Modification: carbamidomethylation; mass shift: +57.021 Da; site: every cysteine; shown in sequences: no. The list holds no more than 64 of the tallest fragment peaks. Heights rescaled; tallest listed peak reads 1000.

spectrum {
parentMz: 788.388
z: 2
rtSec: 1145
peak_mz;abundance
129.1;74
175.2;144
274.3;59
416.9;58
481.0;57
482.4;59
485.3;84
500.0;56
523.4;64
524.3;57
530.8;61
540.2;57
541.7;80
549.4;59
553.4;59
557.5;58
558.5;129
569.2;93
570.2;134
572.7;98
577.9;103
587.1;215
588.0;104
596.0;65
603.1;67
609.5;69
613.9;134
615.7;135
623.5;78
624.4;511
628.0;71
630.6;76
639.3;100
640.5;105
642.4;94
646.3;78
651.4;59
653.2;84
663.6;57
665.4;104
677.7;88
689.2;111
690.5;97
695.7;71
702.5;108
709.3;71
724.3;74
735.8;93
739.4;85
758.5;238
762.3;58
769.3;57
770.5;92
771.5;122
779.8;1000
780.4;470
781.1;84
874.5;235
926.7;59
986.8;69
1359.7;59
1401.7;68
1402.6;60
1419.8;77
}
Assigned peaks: y1 at 175.2, y6 at 587.1, y8 at 874.5, y11^2 at 624.4, y12^2 at 689.2, b6 at 702.5, b13 at 1401.7, y6-18 at 569.2, y6-17 at 570.2, y12-17 at 1359.7, p-18^2 at 779.8, p-17^2 at 780.4, y6 M+1 at 588.0, b13 M+1 at 1402.6
Interpretation: KAEMIEMRPSGGNR (near certain, 99%)
PTMs: none
Intensity explained: 45%
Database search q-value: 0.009
Measured neutral mass: 1574.761 Da
Order not shown by the fragments: K1-A2, M4-E6, M7-R8, P9-N13

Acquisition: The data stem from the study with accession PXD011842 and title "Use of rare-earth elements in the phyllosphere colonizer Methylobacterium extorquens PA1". The biological source of the sample is Methylorubrum extorquens PA1. The digesting enzyme was trypsin. Fragmentation was carried out by HCD, with Orbitrap Fusion as the instrument. The fragment scans are low resolution (about ±0.5 m/z).